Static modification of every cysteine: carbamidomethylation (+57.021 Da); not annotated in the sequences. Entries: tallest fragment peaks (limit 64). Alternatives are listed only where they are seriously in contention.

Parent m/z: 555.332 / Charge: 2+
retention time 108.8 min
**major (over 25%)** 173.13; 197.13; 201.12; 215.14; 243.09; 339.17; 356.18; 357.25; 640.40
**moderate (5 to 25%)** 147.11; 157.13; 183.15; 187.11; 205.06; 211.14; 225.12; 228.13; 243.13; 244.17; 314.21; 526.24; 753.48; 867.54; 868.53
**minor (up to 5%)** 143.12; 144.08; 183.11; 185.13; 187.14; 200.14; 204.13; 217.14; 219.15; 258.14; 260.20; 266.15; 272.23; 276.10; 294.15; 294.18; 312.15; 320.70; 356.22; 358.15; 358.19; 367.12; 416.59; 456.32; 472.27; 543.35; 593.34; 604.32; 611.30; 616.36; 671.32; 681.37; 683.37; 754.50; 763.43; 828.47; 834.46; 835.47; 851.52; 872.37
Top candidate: ELNLPSVPLK - fairly confident
Formula: C51H88N12O15
Calculated monoisotopic mass: 1108.6492 Da
Explained intensity: 51%
Source protein: Hydroxyacylglutathione hydrolase (gloB, Q6ML19)
Species: Bdellovibrio bacteriovorus
Order taken from the database: E1-L2
Ions assigned: 147.11 is y1, 260.20 is y2, 357.25 is y3, 456.32 is y4, 543.35 is y5, 640.40 is y6, 320.70 is y6++, 753.48 is y7, 243.13 is b2, 225.12 is b2-H2O, 339.17 is b3-H2O, 215.14 is a2, 183.15 is LP-CO internal, 187.11 is SV internal, 197.13 is VP internal, 200.14 is LN-CO internal, 211.14 is LP internal, 228.13 is LN internal

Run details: The sample: organism: Bdellovibrio bacteriovorus; material: cells; extract: whole cell extract; method: Q Exactive, HCD, 120 min gradient. Digestion protease: trypsin. Fragmentation by HCD.